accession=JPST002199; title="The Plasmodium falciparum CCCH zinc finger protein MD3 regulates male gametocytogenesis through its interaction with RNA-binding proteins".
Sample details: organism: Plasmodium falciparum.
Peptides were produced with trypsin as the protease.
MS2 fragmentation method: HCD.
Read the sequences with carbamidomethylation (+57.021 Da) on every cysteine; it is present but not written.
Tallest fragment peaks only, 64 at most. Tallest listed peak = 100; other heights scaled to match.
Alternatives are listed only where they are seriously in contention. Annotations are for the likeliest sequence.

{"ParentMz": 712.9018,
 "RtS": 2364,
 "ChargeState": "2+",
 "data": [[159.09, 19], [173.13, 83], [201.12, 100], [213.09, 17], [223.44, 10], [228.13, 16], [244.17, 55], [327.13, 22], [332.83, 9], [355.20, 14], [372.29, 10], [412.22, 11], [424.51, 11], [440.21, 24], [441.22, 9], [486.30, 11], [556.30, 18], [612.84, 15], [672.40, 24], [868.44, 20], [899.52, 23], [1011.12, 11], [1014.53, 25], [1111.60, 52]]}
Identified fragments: y2 +PK (244.17) | y6 (672.40) | y8 +NI (899.52) | y9 +D (1014.53) | y10 +P (1111.60) | y10^2 (556.30) | y11^2 +L (612.84) | b2 +SI (201.12) | y3-18 (355.20) | a2 (173.13) | int(PD) (213.09) | int(NI) (228.13) | int(PDN) (327.13) | int(LPDN) (440.21)
Peptide call: SILPDNISVLEPK [99%]
Modifications: none
Formula: C64H109N15O21
Matched intensity: 80%
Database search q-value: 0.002
Observed mass: 1423.789 Da
Peptide ends: one end was not made by the enzyme